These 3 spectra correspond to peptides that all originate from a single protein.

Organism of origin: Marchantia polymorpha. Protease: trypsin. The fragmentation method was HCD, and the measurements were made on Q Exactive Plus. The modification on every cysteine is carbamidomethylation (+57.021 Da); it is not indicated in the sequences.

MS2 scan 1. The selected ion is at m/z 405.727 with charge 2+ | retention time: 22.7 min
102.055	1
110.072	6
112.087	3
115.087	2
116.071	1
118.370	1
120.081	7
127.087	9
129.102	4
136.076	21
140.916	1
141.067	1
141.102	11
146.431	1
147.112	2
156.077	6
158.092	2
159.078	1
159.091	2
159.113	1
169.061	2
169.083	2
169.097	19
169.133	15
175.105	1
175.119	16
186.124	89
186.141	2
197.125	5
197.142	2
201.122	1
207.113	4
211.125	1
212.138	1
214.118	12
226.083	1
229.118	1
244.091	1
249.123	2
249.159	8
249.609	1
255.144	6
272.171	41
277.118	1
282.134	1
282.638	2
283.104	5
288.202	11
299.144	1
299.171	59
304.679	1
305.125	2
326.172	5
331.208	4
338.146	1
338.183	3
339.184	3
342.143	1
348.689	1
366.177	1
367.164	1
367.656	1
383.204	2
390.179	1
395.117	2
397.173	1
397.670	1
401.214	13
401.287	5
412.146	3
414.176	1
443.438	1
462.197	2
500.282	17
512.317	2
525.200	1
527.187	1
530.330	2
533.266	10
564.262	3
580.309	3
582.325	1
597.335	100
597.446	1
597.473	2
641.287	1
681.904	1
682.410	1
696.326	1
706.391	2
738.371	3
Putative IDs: {"NVPVEPR": 0.98}
Assignments: y5 597.335; a2 186.124; y5 2+ 299.171; y2 272.171; y4 500.282; y1 175.119; y3 401.214; b2 214.118; y2-NH3 255.144; PVE internal 326.172; imm(R-NH3) 112.087; y5-NH3 580.309; y3-H2O 383.204; y1-NH3 158.092; VE internal 229.118; imm(E) 102.055; VE-CO internal 201.122

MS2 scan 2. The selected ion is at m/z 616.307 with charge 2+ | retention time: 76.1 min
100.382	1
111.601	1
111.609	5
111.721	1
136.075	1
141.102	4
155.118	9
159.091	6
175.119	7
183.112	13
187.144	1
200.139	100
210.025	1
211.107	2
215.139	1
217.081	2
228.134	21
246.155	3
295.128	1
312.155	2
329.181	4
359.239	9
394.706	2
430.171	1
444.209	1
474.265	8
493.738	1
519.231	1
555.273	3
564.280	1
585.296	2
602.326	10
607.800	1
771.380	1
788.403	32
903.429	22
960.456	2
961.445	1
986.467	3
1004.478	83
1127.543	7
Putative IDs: {"NITDWQDLAR": 0.99}
Assignments: a2 200.139; y8 1004.478; y6 788.403; y7 903.429; b2 228.134; y5 602.326; y3 359.239; y4 474.265; y1 175.119; imm(W) 159.091; b3 329.181; y2 246.155; TD internal 217.081; y5-NH3 585.296; b3-NH3 312.155; b2-NH3 211.107; y6 2+ 394.706; b4 444.209; y8-H2O 2+ 493.738; IT internal 215.139; y6-NH3 771.380; DWQ internal 430.171; IT-CO internal 187.144

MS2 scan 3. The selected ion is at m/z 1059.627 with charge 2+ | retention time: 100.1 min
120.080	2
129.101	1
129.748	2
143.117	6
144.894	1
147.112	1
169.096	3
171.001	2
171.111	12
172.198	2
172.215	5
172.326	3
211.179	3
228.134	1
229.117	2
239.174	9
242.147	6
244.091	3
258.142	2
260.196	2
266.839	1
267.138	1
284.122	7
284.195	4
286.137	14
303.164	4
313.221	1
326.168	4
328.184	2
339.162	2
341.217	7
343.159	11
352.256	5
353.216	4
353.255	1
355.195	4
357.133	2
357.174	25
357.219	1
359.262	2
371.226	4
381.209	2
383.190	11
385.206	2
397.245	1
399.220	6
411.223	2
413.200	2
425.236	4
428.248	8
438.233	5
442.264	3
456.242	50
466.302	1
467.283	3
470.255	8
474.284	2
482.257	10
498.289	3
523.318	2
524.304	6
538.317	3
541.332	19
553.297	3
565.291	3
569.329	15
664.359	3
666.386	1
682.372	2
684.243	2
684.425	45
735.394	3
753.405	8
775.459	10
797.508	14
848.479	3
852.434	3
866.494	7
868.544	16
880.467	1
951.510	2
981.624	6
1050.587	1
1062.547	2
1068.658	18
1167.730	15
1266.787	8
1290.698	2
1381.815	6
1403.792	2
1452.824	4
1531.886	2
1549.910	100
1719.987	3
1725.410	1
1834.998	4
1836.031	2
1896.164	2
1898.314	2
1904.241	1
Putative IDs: {"AVIDGLPADVVSLALPLDVLK": 0.99}
Assignments: y15 1549.910; b5 456.242; y6 684.425; a6 541.332; y10 1068.658; y8 868.544; b6 569.329; y11 1167.730; y7 797.508; IDG internal 286.137; b2 171.111; DGLP internal 383.190; PADVV internal 482.257; y15 2+ 775.459; a5 428.248; y12 1266.787; PAD internal 284.122; b4 399.220; y13 1381.815; y9 981.624; a2 143.117; b5-H2O 438.233; PLDV internal 425.236; a4 371.226; b3 284.195; PLD internal 326.168; b9 852.434; PA internal 169.096; PLDVL internal 538.317; b4-H2O 381.209; y2 260.196; VIDG internal 385.206; y3 359.262; y4 474.284; b16 1531.886; ID internal 229.117; VID internal 328.184; b10 951.510; y1 147.112; y1-H2O 129.101; b7 666.386; b11 1050.587

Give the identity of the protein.
Sulfate ABC transporter substrate-binding protein (Mp_4g19280, A0AAF6BBJ3).

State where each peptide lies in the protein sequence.
AVIDGLPADVVSLALPLDVLK (201-221), NITDWQDLAR (258-267), NVPVEPR (314-320).

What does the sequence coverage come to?
A total of 38 of 469 residues (8%).